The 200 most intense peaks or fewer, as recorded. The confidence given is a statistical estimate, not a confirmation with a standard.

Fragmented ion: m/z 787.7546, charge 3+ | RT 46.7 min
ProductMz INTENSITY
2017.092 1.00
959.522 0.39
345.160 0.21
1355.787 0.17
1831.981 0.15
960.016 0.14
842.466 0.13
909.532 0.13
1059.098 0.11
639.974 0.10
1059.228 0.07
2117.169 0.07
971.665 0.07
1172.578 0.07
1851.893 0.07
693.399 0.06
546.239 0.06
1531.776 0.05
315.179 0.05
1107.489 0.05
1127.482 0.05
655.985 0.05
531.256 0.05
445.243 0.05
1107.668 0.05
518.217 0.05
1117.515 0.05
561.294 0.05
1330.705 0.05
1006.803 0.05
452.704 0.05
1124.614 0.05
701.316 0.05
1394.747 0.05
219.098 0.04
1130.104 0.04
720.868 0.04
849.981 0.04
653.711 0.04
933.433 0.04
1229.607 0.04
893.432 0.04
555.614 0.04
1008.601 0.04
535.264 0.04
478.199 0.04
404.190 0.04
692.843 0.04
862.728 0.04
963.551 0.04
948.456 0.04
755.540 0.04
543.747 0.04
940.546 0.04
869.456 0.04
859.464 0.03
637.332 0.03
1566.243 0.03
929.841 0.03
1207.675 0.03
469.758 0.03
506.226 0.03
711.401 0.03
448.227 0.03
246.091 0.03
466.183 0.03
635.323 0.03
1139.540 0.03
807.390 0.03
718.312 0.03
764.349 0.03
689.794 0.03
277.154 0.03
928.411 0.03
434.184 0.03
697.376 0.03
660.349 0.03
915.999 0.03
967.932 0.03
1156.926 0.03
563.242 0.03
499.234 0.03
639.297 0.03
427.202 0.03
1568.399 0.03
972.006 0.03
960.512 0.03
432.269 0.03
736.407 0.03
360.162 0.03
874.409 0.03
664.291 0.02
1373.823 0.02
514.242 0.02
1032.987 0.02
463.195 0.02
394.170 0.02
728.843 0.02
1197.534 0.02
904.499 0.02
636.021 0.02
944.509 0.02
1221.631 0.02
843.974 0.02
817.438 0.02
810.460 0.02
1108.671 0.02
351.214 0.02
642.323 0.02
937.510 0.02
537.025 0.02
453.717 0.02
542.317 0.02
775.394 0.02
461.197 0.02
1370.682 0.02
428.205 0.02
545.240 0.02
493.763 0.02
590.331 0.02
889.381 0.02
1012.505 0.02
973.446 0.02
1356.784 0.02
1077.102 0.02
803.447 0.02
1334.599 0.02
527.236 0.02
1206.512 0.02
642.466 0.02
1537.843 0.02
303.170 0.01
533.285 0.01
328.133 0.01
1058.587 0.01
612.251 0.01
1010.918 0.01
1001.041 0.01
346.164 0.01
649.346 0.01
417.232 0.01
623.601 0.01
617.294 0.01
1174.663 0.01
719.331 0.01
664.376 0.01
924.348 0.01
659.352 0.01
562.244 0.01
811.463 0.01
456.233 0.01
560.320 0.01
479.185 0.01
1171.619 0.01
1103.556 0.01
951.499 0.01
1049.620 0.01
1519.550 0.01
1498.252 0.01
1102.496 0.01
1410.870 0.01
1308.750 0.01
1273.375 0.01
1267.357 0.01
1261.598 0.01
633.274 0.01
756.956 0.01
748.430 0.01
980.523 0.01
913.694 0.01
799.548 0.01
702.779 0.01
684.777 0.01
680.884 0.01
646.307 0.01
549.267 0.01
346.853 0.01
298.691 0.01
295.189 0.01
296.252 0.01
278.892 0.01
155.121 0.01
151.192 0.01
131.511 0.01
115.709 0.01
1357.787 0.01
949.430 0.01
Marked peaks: 560.320 y4+; 697.376 y5+ +H; 810.460 y6+ +L; 909.532 y7+ +V; 1008.601 y8+ +V; 1107.668 y9+ +V; 1355.787 y11+ +TF; 842.466 y15++; 915.999 y16++ +F; 959.522 y17++ +S; 2017.092 y18+ +V; 1058.587 y19++ +V; 246.091 b2+ +NM; 345.160 b3+ +V; 531.256 b5+ +VS; 328.133 b3-NH3+; 427.202 b4-NH3+; 889.381 b9-H2O+; 346.164 b3+ M+1; 811.463 y6+ M+1; 960.016 y17++ M+1; 960.512 y17++ M+2; 1108.671 y9+ M+1; 1356.784 y11+ M+1; 1357.787 y11+ M+2
Peptide candidates:
* NMVVSFGDGVTFVVVLHQVWK, 0.99
Elemental formula: C111H169N27O28S
Monoisotopic mass: 2360.2351 Da
Precursor error: +2.9 ppm
Backbone bonds with an ion: 12 of 20
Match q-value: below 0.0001
Source protein: Inter-alpha-trypsin inhibitor heavy chain H3 (ITIH3, Q06033)
Position in protein: 763-783
Protein's organism: Homo sapiens
Measured neutral mass: 2360.242 Da
Residues whose order the peaks leave open: N1-M2, G7-V10, T11-F12, Q18-K21

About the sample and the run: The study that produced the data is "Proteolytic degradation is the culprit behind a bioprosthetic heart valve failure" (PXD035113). The biological source of the sample is Homo sapiens. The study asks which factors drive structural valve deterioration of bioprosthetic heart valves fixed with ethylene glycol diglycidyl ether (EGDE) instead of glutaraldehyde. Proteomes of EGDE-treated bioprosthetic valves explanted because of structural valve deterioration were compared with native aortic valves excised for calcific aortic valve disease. Digest: trypsin. Spectra were acquired on maXis.